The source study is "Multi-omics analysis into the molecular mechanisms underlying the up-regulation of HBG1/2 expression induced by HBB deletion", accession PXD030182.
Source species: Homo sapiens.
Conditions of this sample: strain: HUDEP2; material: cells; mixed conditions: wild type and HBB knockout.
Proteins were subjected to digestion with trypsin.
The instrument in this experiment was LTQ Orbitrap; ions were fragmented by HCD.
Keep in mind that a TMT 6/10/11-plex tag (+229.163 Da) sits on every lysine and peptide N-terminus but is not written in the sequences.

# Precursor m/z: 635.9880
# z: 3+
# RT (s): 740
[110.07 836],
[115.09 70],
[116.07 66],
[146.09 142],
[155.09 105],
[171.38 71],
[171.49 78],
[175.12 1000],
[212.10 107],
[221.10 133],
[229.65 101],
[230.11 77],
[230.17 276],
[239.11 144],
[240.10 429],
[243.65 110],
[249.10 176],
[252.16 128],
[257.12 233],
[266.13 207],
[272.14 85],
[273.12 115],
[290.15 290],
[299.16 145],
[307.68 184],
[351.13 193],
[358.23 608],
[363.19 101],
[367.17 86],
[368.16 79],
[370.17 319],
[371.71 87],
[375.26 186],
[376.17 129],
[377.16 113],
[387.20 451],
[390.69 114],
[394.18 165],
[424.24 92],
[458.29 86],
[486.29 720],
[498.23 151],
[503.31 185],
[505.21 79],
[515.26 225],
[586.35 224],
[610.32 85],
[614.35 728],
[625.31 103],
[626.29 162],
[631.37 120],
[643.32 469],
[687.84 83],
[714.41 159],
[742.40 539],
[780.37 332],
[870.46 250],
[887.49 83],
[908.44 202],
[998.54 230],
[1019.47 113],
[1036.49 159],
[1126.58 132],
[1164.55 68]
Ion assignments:
m/z 110.07: imm. H
m/z 175.12: y1
m/z 230.17: intact tag
m/z 257.12: int. QQ
m/z 266.13: int. QH
m/z 272.14: y2-H2O
m/z 273.12: y2-NH3
m/z 290.15: y2
m/z 358.23: b1
m/z 370.17: y3-NH3
m/z 387.20: y3
m/z 390.69: y6(2+)
m/z 394.18: int. QQH
m/z 458.29: a2
m/z 486.29: b2
m/z 498.23: y4-NH3
m/z 515.26: y4
m/z 586.35: a3
m/z 614.35: b3
m/z 626.29: y5-NH3
m/z 643.32: y5
m/z 687.84: b9-NH3(2+)
m/z 714.41: a4
m/z 742.40: b4
m/z 780.37: y6
m/z 870.46: b5
m/z 908.44: y7
m/z 1019.47: y8-NH3
m/z 1036.49: y8
m/z 1126.58: b7
m/z 1164.55: y9
Sequence: QQQQQQQHQQPN(+0.98)R 99%
Modified residues: deamidation on N12; Molecular formula: C74[13C]4H125N28[15N]O27; Calculated monoisotopic mass: 1904.9404 Da; Share of listed intensity explained: 69%; Cleavages seen: 12 of 12; Protein: GRB10-interacting GYF protein 2 (GIGYF2, Q6Y7W6); Position in protein: 1016-1028; Taxon: Homo sapiens; Residues whose order the peaks leave open: none